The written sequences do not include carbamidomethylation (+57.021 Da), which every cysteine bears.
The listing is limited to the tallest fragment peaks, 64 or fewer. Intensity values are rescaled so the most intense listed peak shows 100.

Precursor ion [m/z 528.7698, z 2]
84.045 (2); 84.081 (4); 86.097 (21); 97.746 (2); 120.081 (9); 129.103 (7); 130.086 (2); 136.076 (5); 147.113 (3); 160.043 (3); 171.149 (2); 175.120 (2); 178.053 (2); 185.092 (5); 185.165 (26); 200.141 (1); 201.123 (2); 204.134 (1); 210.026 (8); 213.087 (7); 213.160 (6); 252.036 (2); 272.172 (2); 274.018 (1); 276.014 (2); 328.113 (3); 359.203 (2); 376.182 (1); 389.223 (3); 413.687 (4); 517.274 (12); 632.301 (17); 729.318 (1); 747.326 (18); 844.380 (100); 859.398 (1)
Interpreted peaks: 175.12 [y1 +R], 272.17 [y2 +P], 359.20 [y3 +S], 517.27 [y5 +GT], 632.30 [y6 +D], 747.33 [y7 +D], 844.38 [y8 +P], 213.16 [b2 +VI], 729.32 [y7-H2O], 413.69 [y8-H2O++], 185.17 [a2], 185.09 [internal-SP], 213.09 [internal-PD], 328.11 [internal-PDD], 86.10 [immonium L/I]
Proposed sequence: VIPDDGTSPR [high, 99%]
Molecular formula: C44H73N13O17
Bonds covered: 7 of 9
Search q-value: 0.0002
Neutral mass: 1055.525 Da

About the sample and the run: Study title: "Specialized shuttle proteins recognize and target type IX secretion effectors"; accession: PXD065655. The sample analysed here came from Flavobacterium johnsoniae. The sample: strain: CJ1827 (streptomycin-resistant derivative of ATCC 17061); material: cell lysate; medium: Casitone Yeast Extract (CYE); extract: anti-GFP co-immunoprecipitation after DSSO cross-linking. Proteolysis: trypsin. Spectra from Q Exactive Plus. These are deconvoluted peaks, so an ion of higher charge, the precursor included, can appear at its 1+ m/z.